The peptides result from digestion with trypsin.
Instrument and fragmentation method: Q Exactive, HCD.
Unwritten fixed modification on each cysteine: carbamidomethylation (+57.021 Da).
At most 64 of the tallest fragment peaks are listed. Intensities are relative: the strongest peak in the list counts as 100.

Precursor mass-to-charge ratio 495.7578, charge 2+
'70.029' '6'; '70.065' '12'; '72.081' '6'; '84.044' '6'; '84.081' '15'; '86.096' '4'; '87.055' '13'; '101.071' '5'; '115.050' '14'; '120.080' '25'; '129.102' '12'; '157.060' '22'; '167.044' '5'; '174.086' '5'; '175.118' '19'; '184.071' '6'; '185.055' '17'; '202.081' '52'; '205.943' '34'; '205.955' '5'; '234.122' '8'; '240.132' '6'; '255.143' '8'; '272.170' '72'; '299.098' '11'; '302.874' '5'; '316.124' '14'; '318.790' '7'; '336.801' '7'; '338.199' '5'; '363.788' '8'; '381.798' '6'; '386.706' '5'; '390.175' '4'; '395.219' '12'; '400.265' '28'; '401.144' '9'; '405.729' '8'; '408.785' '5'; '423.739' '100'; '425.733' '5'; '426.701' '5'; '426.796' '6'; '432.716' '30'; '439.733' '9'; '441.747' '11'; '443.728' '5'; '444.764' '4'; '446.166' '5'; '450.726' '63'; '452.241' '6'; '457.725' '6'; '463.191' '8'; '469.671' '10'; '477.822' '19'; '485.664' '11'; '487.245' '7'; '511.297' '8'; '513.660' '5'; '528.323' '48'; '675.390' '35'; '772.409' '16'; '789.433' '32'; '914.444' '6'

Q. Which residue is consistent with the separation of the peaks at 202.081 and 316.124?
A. The distance between the peaks is 114.043, which fits the residue mass of asparagine (N), 114.043.

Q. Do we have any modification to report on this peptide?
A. The answer is no.

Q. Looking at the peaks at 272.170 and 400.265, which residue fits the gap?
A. Between the peaks lies a gap of 128.095, matching lysine (K), for which the residue mass is 128.095.

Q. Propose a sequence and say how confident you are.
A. SNNFQKPR [secure]

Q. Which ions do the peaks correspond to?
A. 70.065 -> imm P | 84.044 -> imm Q-17 | 84.081 -> imm K-17 | 87.055 -> imm N | 101.071 -> imm Q | 120.080 -> imm F | 174.086 -> a2 | 175.118 -> y1 | 184.071 -> b2-18 | 185.055 -> b2-17 | 202.081 -> b2 | 255.143 -> y2-17 | 272.170 -> y2 | 299.098 -> b3-17 | 316.124 -> b3 | 338.199 -> y5(2+) | 386.706 -> y6-17(2+) | 390.175 -> NFQ internal | 395.219 -> y6(2+) | 400.265 -> y3 | 443.728 -> y7-17(2+) | 446.166 -> b4-17 | 452.241 -> y7(2+) | 463.191 -> b4 | 487.245 -> precursor-17(2+) | 511.297 -> y4-17 | 528.323 -> y4 | 675.390 -> y5 | 772.409 -> y6-17 | 789.433 -> y6